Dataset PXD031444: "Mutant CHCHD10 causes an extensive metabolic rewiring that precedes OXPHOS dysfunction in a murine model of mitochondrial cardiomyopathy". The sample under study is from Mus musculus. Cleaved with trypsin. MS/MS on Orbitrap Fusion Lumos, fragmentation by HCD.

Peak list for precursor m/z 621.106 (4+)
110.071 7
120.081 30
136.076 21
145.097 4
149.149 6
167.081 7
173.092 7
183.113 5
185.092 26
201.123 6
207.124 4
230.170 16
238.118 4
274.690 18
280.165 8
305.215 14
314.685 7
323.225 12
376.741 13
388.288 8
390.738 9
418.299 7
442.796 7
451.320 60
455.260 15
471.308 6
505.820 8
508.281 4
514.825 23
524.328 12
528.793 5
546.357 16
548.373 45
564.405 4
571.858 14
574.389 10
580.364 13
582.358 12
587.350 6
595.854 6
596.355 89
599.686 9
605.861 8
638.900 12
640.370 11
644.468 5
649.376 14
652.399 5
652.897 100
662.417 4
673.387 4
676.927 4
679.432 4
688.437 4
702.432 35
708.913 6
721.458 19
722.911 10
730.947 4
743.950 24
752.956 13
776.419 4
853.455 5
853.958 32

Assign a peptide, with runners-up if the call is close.
[TMTpro]-FK[TMTpro]YYSFFDLNPK[TMTpro] (confident, 99%)

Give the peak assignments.
y1 = 451.320, y2 = 548.373, y2++ = 274.690, y3 = 662.417, b2++ = 442.796, b3++ = 524.328, b4++ = 605.861, b5++ = 649.376, b6++ = 722.911, b8++ = 853.958, b5-H2O++ = 640.370, F immonium = 120.081, Y immonium = 136.076, tag ion = 305.215